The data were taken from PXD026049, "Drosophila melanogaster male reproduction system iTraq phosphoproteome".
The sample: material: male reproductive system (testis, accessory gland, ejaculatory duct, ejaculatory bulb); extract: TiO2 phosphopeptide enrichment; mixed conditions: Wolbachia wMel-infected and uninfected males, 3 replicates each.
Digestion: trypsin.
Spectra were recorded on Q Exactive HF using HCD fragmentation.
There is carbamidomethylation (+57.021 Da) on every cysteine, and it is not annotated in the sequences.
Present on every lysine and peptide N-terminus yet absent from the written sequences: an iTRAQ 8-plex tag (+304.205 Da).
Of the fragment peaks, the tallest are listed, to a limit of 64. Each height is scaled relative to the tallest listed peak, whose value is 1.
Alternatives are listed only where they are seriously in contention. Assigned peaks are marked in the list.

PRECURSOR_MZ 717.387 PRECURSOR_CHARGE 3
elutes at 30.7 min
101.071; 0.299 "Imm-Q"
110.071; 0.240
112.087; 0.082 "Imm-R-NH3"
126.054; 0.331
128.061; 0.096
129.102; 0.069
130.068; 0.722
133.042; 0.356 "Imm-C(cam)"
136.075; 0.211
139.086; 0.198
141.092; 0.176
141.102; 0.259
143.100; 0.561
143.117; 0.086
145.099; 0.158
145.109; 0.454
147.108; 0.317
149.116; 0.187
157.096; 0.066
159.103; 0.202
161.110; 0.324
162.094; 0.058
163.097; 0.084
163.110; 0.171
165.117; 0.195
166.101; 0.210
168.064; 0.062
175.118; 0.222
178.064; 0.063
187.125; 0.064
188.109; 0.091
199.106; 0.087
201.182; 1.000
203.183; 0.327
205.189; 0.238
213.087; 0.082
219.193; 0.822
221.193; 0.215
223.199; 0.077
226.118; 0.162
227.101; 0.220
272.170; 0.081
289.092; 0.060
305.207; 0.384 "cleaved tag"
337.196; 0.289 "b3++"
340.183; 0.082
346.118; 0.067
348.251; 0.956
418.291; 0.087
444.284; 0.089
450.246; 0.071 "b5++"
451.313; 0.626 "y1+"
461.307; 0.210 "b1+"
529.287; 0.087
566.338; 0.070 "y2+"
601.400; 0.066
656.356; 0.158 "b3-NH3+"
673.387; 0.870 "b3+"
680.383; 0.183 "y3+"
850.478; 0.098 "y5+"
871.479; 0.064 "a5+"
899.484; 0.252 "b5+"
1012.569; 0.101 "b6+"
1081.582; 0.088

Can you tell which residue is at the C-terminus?
Residue: lysine (K).

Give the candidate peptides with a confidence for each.
RPDPEICQGLNDK [99%]

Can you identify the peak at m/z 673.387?
Ion b3+ is the peak at m/z 673.387: the first 3 residues (RPD), charge 1+.

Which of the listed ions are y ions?
y1, y2, y3 and y5.

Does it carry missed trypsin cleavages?
No, none.

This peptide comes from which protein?
MIP29410p1 (CG43101-RA, F0JAR5), residues 70 to 82; it is shared, with other genes numbering 1.